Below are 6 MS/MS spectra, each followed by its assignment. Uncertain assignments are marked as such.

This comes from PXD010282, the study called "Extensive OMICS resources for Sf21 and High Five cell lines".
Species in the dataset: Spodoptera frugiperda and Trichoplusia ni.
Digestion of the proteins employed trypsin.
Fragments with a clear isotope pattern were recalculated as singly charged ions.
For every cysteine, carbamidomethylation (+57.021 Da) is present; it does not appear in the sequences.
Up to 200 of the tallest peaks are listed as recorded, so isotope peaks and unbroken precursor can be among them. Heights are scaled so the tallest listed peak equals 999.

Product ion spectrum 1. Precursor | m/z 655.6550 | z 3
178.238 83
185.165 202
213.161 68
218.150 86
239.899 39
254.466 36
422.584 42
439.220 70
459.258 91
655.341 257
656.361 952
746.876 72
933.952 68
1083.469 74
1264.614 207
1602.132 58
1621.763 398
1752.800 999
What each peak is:
m/z 459.258: y(5)
m/z 1264.614: y(12)
m/z 1621.763: y(15)
m/z 1752.800: y(16)
m/z 213.161: b(2)
m/z 185.165: a(2)
Potential peptides:
#1 VIMEEVGPHRDQDAGPSK: 0.60

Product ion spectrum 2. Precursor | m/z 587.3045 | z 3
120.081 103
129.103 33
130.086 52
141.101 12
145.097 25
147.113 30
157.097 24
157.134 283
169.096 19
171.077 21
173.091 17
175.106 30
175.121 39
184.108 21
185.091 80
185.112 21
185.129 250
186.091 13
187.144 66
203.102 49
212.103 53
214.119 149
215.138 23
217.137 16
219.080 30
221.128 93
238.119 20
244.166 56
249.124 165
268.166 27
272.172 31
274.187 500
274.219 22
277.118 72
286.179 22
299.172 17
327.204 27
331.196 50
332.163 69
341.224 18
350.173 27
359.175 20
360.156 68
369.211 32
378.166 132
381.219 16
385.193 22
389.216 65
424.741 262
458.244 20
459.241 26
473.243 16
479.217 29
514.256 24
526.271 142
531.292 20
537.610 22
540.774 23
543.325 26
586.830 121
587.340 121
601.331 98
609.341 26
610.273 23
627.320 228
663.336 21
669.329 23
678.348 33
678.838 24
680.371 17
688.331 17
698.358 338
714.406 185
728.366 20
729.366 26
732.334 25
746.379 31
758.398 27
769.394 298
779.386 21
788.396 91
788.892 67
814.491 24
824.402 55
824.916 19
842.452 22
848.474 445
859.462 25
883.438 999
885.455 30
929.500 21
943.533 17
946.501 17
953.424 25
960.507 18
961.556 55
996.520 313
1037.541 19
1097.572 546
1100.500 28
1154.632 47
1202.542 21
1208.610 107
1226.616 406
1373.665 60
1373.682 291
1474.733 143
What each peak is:
m/z 175.121: y(1)
m/z 274.187: y(2)
m/z 389.216: y(3)
m/z 526.271: y(4)
m/z 627.320: y(5)
m/z 698.358: y(6)
m/z 769.394: y(7)
m/z 883.438: y(8)
m/z 996.520: y(9)
m/z 1097.572: y(10)
m/z 1226.616: y(11)
m/z 1373.682: y(12)
m/z 1474.733: y(13)
m/z 788.396: y(14)++
m/z 185.129: b(2)
m/z 286.179: b(3)
m/z 663.336: b(6)
m/z 540.774: y(10)-NH3++
m/z 1208.610: y(11)-H2O
m/z 678.348: y(12)-H2O++
m/z 678.838: y(12)-NH3++
m/z 779.386: y(14)-H2O++
m/z 268.166: b(3)-H2O
m/z 369.211: b(4)-H2O
m/z 746.379: b(7)-H2O
m/z 859.462: b(8)-H2O
m/z 157.134: a(2)
m/z 145.097: int AT-CO
m/z 173.091: int AT
m/z 185.091: int TT-H2O
m/z 187.144: int TI-CO
m/z 203.102: int TT
m/z 215.138: int TI
m/z 221.128: int TF-CO
m/z 249.124: int TF
m/z 277.118: int FE
m/z 299.172: int INA
m/z 332.163: int TTF-H2O
m/z 350.173: int TTF
m/z 360.156: int TFE-H2O
m/z 378.166: int TFE
m/z 479.217: int TTFE
m/z 120.081: immonium F
m/z 788.892: y(14)++ M+1
Potential peptides:
#1 LATTFETINAATHDVR: 0.99
Mods: none; Mass error: +0.9 ppm; Matched intensity: 69%; Cleavages seen: 14 of 15; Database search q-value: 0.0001; Protein's organism: Trichoplusia ni

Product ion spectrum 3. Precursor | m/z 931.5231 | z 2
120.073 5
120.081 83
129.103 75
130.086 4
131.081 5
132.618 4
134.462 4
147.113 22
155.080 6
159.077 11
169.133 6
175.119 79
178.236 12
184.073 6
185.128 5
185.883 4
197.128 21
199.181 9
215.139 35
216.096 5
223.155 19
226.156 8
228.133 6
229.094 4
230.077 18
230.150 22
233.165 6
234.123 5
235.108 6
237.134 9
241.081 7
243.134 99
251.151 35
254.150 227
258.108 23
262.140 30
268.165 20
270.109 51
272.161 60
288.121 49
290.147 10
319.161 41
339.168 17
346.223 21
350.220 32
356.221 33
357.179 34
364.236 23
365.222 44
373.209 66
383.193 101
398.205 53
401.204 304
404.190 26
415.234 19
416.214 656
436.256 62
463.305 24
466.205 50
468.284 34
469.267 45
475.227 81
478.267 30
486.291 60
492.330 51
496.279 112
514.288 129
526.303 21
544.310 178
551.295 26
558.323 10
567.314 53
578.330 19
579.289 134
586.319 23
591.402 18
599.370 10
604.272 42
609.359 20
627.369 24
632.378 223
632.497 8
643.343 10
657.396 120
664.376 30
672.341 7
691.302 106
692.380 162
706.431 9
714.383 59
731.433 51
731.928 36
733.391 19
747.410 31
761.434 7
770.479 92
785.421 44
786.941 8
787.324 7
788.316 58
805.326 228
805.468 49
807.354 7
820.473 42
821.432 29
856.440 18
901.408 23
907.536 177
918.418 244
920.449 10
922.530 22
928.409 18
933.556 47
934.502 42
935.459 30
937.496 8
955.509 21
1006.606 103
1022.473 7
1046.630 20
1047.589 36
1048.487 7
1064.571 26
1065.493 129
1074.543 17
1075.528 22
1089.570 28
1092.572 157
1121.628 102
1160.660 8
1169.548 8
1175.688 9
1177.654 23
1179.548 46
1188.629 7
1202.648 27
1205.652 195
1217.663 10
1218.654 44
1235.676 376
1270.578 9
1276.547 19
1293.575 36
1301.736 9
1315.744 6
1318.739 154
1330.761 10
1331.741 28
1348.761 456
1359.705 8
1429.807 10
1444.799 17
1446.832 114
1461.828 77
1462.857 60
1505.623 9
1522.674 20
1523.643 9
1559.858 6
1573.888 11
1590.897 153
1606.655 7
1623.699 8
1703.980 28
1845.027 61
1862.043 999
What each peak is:
m/z 147.113: y(1)
m/z 262.140: y(2)
m/z 319.161: y(3)
m/z 416.214: y(4)
m/z 544.310: y(5)
m/z 657.396: y(6)
m/z 770.479: y(7)
m/z 907.536: y(8)
m/z 1006.606: y(9)
m/z 1121.628: y(10)
m/z 1235.676: y(11)
m/z 1348.761: y(12)
m/z 731.433: y(13)++
m/z 1590.897: y(14)
m/z 1703.980: y(15)
m/z 159.077: b(2)
m/z 272.161: b(3)
m/z 401.204: b(4)
m/z 514.288: b(5)
m/z 627.369: b(6)
m/z 856.440: b(8)
m/z 955.509: b(9)
m/z 1092.572: b(10)
m/z 1205.652: b(11)
m/z 1318.739: b(12)
m/z 1446.832: b(13)
m/z 129.103: y(1)-H2O
m/z 130.086: y(1)-NH3
m/z 398.205: y(4)-H2O
m/z 526.303: y(5)-H2O
m/z 1217.663: y(11)-H2O
m/z 1218.654: y(11)-NH3
m/z 1330.761: y(12)-H2O
m/z 1331.741: y(12)-NH3
m/z 786.941: y(14)-H2O++
m/z 254.150: b(3)-H2O
m/z 383.193: b(4)-H2O
m/z 496.279: b(5)-H2O
m/z 609.359: b(6)-H2O
m/z 937.496: b(9)-H2O
m/z 1188.629: b(11)-NH3
m/z 1429.807: b(13)-NH3
m/z 131.081: a(2)
m/z 373.209: a(4)
m/z 486.291: a(5)
m/z 1064.571: a(10)
m/z 1177.654: a(11)
m/z 1862.043: prec
m/z 155.080: int PG
m/z 197.128: int TI-H2O
m/z 215.139: int TI
m/z 223.155: int HI-CO
m/z 226.156: int KP
m/z 228.133: int IN
m/z 230.077: int ND
m/z 237.134: int VH
m/z 243.134: int IE
m/z 251.151: int HI
m/z 270.109: int PGD
m/z 350.220: int VHI
m/z 356.221: int IEI
m/z 364.236: int HIL
m/z 463.305: int VHIL
m/z 466.205: int NDVH
m/z 492.330: int HILK
m/z 731.928: y(13)++ M+1
Potential peptides:
#1 GTIEIINDVHILKPGDK: 0.99
Mods: none; Mass error: +0.4 ppm; Matched intensity: 65%; Cleavages seen: 15 of 16; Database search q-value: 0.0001

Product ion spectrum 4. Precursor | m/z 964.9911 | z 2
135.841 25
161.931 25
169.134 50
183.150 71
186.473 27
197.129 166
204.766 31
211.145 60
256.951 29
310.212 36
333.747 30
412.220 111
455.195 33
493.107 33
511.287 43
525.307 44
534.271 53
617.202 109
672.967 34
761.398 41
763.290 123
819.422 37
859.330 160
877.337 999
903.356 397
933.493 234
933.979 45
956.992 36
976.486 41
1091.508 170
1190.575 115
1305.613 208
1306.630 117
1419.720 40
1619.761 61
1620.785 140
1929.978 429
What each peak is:
m/z 534.271: y(4)
m/z 761.398: y(6)
m/z 976.486: y(8)
m/z 1091.508: y(9)
m/z 1190.575: y(10)
m/z 1305.613: y(11)
m/z 1619.761: y(14)
m/z 197.129: b(2)
m/z 310.212: b(3)
m/z 511.287: b(5)
m/z 169.134: a(2)
m/z 412.220: int PLSN
m/z 525.307: int PLSNI
Potential peptides:
#1 VPLSNIDVDTNNLCNLK: 0.99
Mods: only the fixed ones; Mass error: +0.2 ppm; Matched intensity: 26%; Cleavages seen: 9 of 16; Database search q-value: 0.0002; Protein's organism: Trichoplusia ni

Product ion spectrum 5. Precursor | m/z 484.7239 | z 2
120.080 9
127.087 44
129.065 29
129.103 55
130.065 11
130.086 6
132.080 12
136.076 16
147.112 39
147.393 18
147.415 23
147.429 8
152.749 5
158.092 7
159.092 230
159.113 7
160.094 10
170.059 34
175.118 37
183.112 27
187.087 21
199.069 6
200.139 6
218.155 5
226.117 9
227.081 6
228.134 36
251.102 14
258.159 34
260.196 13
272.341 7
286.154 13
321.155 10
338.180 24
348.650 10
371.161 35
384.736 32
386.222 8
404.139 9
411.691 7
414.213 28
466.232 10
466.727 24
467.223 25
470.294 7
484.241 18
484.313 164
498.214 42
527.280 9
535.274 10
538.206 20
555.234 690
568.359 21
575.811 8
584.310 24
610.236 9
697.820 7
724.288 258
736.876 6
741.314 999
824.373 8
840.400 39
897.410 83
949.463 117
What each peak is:
m/z 175.118: y(1)
m/z 338.180: y(2)
m/z 498.214: y(3)
m/z 555.234: y(4)
m/z 741.314: y(5)
m/z 371.161: y(5)++
m/z 897.410: y(7)
m/z 129.065: b(2)
m/z 228.134: b(3)
m/z 414.213: b(4)
m/z 158.092: y(1)-NH3
m/z 321.155: y(2)-NH3
m/z 538.206: y(4)-NH3
m/z 724.288: y(5)-NH3
m/z 200.139: a(3)
m/z 258.159: int VW-CO
m/z 286.154: int VW
m/z 404.139: int WGC
m/z 136.076: immonium Y
m/z 159.092: immonium W
m/z 160.094: immonium W M+1
Potential peptides:
#1 AGVWGCYR: 0.99
Mods: only the fixed ones; Mass error: -0.2 ppm; Matched intensity: 74%; Cleavages seen: 7 of 7; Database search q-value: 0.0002; Protein's organism: Trichoplusia ni

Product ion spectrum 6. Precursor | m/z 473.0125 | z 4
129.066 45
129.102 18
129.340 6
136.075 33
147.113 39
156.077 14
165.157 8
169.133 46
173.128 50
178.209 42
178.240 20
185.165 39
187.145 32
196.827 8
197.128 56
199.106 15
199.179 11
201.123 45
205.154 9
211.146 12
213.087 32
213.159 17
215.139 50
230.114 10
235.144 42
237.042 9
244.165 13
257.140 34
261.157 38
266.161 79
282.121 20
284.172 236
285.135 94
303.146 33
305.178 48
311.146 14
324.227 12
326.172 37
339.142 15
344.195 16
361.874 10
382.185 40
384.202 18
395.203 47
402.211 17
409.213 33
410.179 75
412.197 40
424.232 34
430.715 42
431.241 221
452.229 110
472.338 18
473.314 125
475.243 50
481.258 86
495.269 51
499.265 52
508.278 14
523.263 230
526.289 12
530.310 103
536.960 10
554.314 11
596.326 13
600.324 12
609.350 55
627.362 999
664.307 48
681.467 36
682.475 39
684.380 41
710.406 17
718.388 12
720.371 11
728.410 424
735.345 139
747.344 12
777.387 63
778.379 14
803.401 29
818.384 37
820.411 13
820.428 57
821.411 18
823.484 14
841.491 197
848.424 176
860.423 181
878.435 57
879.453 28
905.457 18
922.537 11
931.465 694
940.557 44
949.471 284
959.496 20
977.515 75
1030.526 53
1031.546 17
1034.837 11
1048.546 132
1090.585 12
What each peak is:
m/z 147.113: y(1)
m/z 284.172: y(2)
m/z 431.241: y(3)
m/z 530.310: y(4)
m/z 627.362: y(5)
m/z 728.410: y(6)
m/z 841.491: y(7)
m/z 940.557: y(8)
m/z 129.066: b(2)
m/z 410.179: b(5)
m/z 523.263: b(6)
m/z 735.345: b(8)
m/z 848.424: b(9)
m/z 949.471: b(10)
m/z 475.243: b(10)++
m/z 1048.546: b(11)
m/z 129.102: y(1)-H2O
m/z 266.161: y(2)-H2O
m/z 257.140: y(4)-NH3++
m/z 710.406: y(6)-H2O
m/z 823.484: y(7)-H2O
m/z 931.465: b(10)-H2O
m/z 1030.526: b(11)-H2O
m/z 382.185: a(5)
m/z 495.269: a(6)
m/z 820.428: a(9)
m/z 169.133: int PV-CO
m/z 173.128: int TV-CO
m/z 185.165: int VI-CO
m/z 187.145: int LT-CO
m/z 197.128: int PV
m/z 199.106: int TP
m/z 201.123: int TV
m/z 211.146: int LP
m/z 213.087: int PD
m/z 213.159: int VI
m/z 215.139: int LT
m/z 282.121: int GSH
m/z 285.135: int FH
m/z 326.172: int LPD
m/z 339.142: int GGSH
m/z 344.195: int PVF
m/z 384.202: int VFH
m/z 395.203: int GSHL
m/z 481.258: int PVFH
m/z 526.289: int PDLTV
Potential peptides:
#1 AGGSHLPDLTVITPVFHK: 0.99
Mods: none; Mass error: +0.1 ppm; Matched intensity: 75%; Cleavages seen: 13 of 17; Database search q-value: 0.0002; Protein's organism: Trichoplusia ni